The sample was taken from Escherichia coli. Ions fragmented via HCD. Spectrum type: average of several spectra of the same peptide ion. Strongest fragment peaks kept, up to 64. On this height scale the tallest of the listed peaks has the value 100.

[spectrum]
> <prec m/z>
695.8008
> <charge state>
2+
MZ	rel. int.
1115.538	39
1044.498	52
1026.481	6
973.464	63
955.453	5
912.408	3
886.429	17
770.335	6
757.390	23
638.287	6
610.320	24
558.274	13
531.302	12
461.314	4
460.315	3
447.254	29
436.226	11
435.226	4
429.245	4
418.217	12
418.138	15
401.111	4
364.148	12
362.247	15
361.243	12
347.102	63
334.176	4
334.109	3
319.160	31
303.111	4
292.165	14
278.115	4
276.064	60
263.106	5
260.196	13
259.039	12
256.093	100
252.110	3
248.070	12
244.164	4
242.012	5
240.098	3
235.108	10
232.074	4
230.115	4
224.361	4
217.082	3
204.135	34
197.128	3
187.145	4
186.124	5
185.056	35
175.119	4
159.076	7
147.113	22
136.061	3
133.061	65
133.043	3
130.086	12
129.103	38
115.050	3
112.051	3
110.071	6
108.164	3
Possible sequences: {"DC[+57.0215]AASEFYKDGK": "very strong, 99%"}
Elemental formula: C59H87N15O22S
Explained intensity: 62%
Order taken from the database: none
Peak identities:
y8: 973.464
b3: 347.102
b2: 276.064
y9: 1044.498
y10: 1115.538
y1-H2O: 129.103
y2: 204.135
y3: 319.160
y4: 447.254
y5: 610.320
y6: 757.390
y1: 147.113
y7: 886.429
b4: 418.138
int(YK): 292.165
y10++: 558.274
y1-NH3: 130.086
int(SEF): 364.148
a2: 248.070
int(AS): 159.076
y11++: 638.287
y9-H2O: 1026.481
y2-H2O: 186.124
y8-H2O: 955.453
int(C[+57.0215]AA): 303.111
int(AAS): 230.115
y4-H2O: 429.245
int(C[+57.0215]A): 232.074
C(cam) immonium: 133.043
int(SE): 217.082